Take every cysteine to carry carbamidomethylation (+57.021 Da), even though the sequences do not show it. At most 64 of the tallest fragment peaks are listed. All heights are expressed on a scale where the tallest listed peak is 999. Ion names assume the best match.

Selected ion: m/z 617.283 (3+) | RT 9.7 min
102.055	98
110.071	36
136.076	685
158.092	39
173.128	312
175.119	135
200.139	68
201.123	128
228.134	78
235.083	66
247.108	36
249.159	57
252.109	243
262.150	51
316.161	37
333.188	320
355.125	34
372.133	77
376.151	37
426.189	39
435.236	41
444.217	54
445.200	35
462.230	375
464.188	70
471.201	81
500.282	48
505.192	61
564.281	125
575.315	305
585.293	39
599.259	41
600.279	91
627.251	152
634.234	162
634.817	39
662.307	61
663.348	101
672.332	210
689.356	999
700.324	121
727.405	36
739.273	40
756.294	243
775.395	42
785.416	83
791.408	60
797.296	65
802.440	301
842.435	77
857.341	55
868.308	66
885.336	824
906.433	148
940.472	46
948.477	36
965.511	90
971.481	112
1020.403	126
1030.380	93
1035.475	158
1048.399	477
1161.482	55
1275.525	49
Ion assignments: {"102.055": "immonium E", "110.071": "immonium H", "136.076": "immonium Y", "158.092": "y1-NH3", "175.119": "y1", "200.139": "internal IN-CO", "228.134": "internal IN", "235.083": "b2-NH3", "252.109": "b2", "316.161": "y3-NH3", "333.188": "y3", "376.151": "internal PDY", "444.217": "y4-H2O", "445.200": "y4-NH3", "462.230": "y4", "464.188": "b4", "505.192": "internal PDYE", "575.315": "y5", "599.259": "a5", "627.251": "b5", "634.234": "internal PDYEE", "672.332": "y6-NH3", "689.356": "y6", "739.273": "b6-NH3", "756.294": "b6", "785.416": "y7-NH3", "797.296": "internal PDYEEY", "802.440": "y7", "857.341": "a7", "868.308": "b7-NH3", "885.336": "b7", "948.477": "y8-NH3", "965.511": "y8", "1020.403": "a8", "1030.380": "b8-H2O", "1048.399": "b8", "1161.482": "b9", "1275.525": "b10"}
Proposed peptide: NHPDYEEYINLEGTR
Posterior probability: 0.99
Runners-up: none found
PTMs: none
Elemental formula: C80H116N22O29
Calculated mass: 1848.8279 Da
Bond coverage: 11 of 14
Observed mass: 1848.827 Da
Order not shown by the fragments: N1-H2, P3-D4, G13-T14

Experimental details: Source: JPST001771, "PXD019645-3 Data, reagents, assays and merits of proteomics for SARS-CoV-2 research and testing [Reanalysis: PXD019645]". Conditions of this sample: material: cells. Digestion of the proteins employed trypsin. Spectra were acquired on Orbitrap Fusion Lumos.